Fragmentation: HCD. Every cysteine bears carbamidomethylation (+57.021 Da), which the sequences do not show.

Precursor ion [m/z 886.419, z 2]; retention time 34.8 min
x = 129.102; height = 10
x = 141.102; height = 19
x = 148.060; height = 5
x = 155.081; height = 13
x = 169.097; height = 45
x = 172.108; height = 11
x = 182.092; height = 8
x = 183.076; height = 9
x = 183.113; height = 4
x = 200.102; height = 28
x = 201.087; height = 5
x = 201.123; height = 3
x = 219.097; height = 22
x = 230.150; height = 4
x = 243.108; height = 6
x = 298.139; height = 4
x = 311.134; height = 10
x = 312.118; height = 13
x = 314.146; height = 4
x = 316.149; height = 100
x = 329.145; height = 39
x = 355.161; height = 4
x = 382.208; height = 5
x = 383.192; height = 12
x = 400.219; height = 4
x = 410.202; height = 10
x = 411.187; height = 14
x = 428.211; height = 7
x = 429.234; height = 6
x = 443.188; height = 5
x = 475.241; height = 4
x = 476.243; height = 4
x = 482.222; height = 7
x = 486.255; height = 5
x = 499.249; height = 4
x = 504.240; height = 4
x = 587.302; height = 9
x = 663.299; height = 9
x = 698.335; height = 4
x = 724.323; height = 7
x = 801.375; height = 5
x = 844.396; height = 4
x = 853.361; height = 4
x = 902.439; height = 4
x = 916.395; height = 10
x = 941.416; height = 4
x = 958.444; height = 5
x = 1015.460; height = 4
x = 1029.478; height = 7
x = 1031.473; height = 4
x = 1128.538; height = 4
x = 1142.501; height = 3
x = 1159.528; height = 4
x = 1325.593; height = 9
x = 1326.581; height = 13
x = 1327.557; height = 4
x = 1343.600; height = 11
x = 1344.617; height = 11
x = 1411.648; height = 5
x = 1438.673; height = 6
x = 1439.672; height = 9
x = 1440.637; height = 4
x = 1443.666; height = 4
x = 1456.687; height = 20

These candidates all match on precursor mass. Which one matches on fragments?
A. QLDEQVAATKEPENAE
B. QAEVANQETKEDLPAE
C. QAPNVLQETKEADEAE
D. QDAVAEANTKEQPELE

Best fit: B

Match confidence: confident
Interpreted peaks:
316.149 y3
169.097 internal-PA
329.145 b3
200.102 b2
219.097 y2
1456.687 b13
141.102 internal-PA-CO
411.187 b4-NH3
1326.581 b12-NH3
312.118 b3-NH3
1344.617 y12
1343.600 b12
172.108 a2
311.134 b3-H2O
410.202 b4-H2O
1325.593 b12-H2O
183.076 b2-NH3
663.299 b12-H2O^2
1439.672 b13-NH3
182.092 b2-H2O
428.211 b4
482.222 b5-NH3
724.323 b7-NH3
429.234 y4
243.108 internal-NQ
1438.673 b13-H2O
443.188 internal-ANQE
201.087 y2-H2O
486.255 internal-KEDL
148.060 y1
314.146 internal-ANQ
499.249 b5
298.139 y3-H2O
902.439 y8
853.361 b8-NH3
1031.473 y9
230.150 internal-TK
400.219 a4
1159.528 y10
1142.501 y10-NH3